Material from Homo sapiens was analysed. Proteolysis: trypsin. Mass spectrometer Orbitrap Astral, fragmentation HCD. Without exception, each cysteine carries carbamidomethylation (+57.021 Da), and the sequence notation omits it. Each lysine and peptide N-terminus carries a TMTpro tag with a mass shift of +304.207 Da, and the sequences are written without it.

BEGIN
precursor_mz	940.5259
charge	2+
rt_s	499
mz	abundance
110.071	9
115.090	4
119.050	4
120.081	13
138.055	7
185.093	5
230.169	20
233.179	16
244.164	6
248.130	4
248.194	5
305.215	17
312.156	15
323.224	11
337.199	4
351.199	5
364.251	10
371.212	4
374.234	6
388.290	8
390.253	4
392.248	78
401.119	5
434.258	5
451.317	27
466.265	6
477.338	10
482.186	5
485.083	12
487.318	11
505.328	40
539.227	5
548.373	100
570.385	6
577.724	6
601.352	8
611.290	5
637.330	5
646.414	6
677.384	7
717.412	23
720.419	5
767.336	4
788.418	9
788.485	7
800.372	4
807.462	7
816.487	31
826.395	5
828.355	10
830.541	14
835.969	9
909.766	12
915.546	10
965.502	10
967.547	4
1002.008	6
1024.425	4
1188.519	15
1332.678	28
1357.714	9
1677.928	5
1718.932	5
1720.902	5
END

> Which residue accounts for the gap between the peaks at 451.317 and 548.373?
Measured gap 97.056 versus residue mass 97.053: a match to proline (P).

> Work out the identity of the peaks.
451.317 y1, 548.373 y2, 720.419 y4, 965.502 y6, 392.248 b1, 505.328 b2, 717.412 b4, 816.487 b5, 915.546 b6, 1332.678 b10, 1357.714 y10-H2O, 487.318 b2-H2O, 364.251 a1, 477.338 a2, 788.485 a5, 312.156 PDV internal, 305.215 whole tag

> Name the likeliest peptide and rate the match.
1. SLPDVVMNGDPK (very high)

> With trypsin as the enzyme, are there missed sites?
No.

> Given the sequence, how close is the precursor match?
m/z calculated: 940.5258. Resulting error: +0.1 ppm.